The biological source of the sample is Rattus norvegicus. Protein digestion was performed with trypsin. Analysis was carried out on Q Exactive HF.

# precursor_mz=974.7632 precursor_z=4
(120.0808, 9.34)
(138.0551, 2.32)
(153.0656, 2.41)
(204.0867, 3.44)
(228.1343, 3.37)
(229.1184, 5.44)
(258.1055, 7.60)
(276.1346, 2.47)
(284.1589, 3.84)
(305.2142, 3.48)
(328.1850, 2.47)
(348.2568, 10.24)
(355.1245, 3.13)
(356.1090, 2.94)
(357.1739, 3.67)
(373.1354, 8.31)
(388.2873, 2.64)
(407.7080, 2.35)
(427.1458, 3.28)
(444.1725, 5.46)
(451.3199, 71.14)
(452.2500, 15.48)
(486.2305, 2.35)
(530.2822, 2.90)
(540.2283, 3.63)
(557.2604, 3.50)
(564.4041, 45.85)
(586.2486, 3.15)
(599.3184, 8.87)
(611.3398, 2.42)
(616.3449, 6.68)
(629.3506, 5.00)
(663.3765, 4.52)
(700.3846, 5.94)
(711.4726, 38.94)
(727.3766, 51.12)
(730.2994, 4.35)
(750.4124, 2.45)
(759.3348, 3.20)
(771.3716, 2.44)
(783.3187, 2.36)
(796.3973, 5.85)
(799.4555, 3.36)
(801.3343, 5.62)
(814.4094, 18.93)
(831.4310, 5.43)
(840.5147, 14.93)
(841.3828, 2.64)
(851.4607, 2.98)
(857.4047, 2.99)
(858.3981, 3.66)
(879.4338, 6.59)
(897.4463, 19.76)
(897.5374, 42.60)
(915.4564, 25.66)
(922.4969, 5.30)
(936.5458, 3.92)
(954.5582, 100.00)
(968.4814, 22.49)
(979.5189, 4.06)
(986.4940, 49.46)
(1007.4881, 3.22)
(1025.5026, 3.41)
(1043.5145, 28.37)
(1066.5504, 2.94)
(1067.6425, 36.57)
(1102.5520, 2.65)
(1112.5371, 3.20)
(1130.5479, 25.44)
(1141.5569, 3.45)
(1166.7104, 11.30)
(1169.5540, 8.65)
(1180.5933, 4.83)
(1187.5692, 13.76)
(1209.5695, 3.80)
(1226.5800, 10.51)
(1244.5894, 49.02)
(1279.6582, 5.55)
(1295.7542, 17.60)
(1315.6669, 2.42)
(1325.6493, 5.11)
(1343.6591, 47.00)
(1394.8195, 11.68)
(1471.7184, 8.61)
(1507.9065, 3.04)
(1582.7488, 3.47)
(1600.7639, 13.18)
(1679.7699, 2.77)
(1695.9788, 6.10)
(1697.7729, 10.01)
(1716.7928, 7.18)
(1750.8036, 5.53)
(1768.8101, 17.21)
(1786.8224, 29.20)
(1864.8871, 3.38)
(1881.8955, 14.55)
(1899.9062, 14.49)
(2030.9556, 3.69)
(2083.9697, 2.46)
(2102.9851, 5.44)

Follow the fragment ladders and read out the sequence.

Taking the precursor at m/z 974.7632 with its charge of 4+, we get a neutral mass of 3895.024 Da.

y series, read from the C-terminus, starting from water plus a proton (19.018):
y1 451.3199: +432.3021 = K(+304.21)
y2 564.4041: +113.0842 = L/I
y3 711.4726: +147.0685 = F
y4 840.5147: +129.0421 = E
y5 897.5374: +57.0227 = G
y6 954.5582: +57.0208 = G
y7 1067.6425: +113.0843 = L/I
y8 1166.7104: +99.0679 = V
y9 1295.7542: +129.0438 = E
y10 1394.8195: +99.0653 = V
y11 1507.9065: +113.0870 = L/I
y13 1695.9788: +188.0723 = maybe G + M, or S + T; order not shown
Subtract the last y ion from the whole peptide (MH+): 2200.05 = a stretch that the mass alone does not identify

b series read N-terminus first; origin at a proton (1.007):
b1 452.2500: +451.2427 = M(+15.99) with the terminal +304.21
b2 599.3184: +147.0684 = F
b3 727.3766: +128.0582 = Q
b4 814.4094: +87.0328 = S
b5 915.4564: +101.0470 = T
b6 986.4940: +71.0376 = A
b7 1043.5145: +57.0205 = G
b8 1130.5479: +87.0334 = S
b9 1187.5692: +57.0213 = G
b10 1244.5894: +57.0202 = G
b11 1343.6591: +99.0697 = V
b12 1471.7184: +128.0593 = Q
b13 1600.7639: +129.0455 = E
b15 1786.8224: +186.0585 = maybe A + D, or E + G; order not shown
b16 1899.9062: +113.0838 = L/I
b17 2030.9556: +131.0494 = M

Joining the ladders at b 2030.9556 and y 1695.9788: 170.10 = maybe A + V, or G + L/I; order not shown

Result: (tmtpro)-M(ox)FQSTAGSGGVQE(186.0585 Da)LM(170.10 Da)(188.0723 Da)LVEVLGGEFLK(tmtpro), incomplete where a mass is shown. Mass does not tell L from I, so L stands for either.

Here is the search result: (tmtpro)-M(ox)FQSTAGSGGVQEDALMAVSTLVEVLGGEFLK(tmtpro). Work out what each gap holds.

Gap 186.0585 -> DA (186.064)
Gap 170.10 -> AV (170.106)
Gap 188.0723 -> ST (188.080)
Its calculated mass is 3895.024 Da, and the precursor gives 3895.024.

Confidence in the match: 99%
Labelled peaks: 954.5582 = y(6); 451.3199 = y(1); 727.3766 = b(3); 986.4940 = b(6); 1244.5894 = b(10); 1343.6591 = b(11); 564.4041 = y(2); 897.5374 = y(5); 711.4726 = y(3); 1067.6425 = y(7); 1786.8224 = b(15); 1043.5145 = b(7); 915.4564 = b(5); 1130.5479 = b(8); 968.4814 = b(6)-H2O; 897.4463 = b(5)-H2O; 814.4094 = b(4); 1295.7542 = y(9); 1768.8101 = b(15)-H2O; 452.2500 = b(1); 840.5147 = y(4); 1881.8955 = b(16)-H2O; 1899.9062 = b(16); 1187.5692 = b(9); 1600.7639 = b(13); 1394.8195 = y(10); 1166.7104 = y(8); 1226.5800 = b(10)-H2O; 1697.7729 = b(14)-H2O; 120.0808 = F immonium; 599.3184 = b(2); 1169.5540 = b(9)-H2O; 1471.7184 = b(12); 373.1354 = internal QED; 1695.9788 = y(13); 796.3973 = b(4)-H2O; 1279.6582 = b(11)-CH4SO; 444.1725 = internal QEDA; 229.1184 = internal VE; 922.4969 = b(6)-CH4SO; 1325.6493 = b(11)-H2O; 1180.5933 = b(10)-CH4SO; 663.3765 = b(3)-CH4SO; 979.5189 = b(7)-CH4SO; 936.5458 = y(6)-H2O; 2030.9556 = b(17); 357.1739 = internal VQE; 305.2142 = whole tag; 1582.7488 = b(13)-H2O; 1025.5026 = b(7)-H2O; 228.1343 = internal VQ; 1112.5371 = b(8)-H2O; 355.1245 = internal QED-H2O; 1507.9065 = y(11); 851.4607 = b(5)-CH4SO; 1066.5504 = b(8)-CH4SO; 1102.5520 = a(8); 276.1346 = internal FQ; 328.1850 = internal VEV; 2083.9697 = b(18)-H2O; 750.4124 = b(4)-CH4SO; 1315.6669 = a(11)